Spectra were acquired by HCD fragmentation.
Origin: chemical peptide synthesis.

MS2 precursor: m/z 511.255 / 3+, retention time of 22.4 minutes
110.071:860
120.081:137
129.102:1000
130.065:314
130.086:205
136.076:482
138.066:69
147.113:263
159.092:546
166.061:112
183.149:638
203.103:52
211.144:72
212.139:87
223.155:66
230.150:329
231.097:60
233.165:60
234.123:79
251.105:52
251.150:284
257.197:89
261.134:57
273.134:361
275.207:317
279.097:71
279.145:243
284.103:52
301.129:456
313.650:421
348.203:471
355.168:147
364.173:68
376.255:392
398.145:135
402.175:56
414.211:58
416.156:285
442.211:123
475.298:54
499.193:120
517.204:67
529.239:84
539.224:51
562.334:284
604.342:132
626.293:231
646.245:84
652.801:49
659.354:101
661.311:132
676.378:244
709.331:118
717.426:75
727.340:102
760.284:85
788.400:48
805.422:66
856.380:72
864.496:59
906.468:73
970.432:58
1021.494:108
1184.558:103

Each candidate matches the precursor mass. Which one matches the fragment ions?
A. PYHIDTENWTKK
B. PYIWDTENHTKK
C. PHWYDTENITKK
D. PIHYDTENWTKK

D, that is, PIHYDTENWTKK.

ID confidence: 0.99
Peak assignments: 147.113: y1 | 275.207: y2 | 376.255: y3 | 562.334: y4 | 676.378: y5 | 805.422: y6 | 906.468: y7 | 1021.494: y8 | 1184.558: y9 | 661.311: y10 2+ | 211.144: b2 | 348.203: b3 | 626.293: b5 | 313.650: b5 2+ | 727.340: b6 | 364.173: b6 2+ | 856.380: b7 | 970.432: b8 | 129.102: y1-H2O | 130.086: y1-NH3 | 257.197: y2-H2O | 659.354: y5-NH3 | 788.400: y6-NH3 | 652.801: y10-NH3 2+ | 709.331: b6-H2O | 355.168: b6-H2O 2+ | 183.149: a2 | 203.103: int TE-CO | 212.139: int TK-H2O | 223.155: int IH-CO | 230.150: int TK | 231.097: int TE | 251.105: int YD-CO | 251.150: int IH | 273.134: int HY-CO | 279.097: int YD | 301.129: int HY | 402.175: int NWT | 414.211: int IHY | 416.156: int HYD | 517.204: int HYDT | 529.239: int IHYD | 110.071: Imm-H | 136.076: Imm-Y | 159.092: Imm-W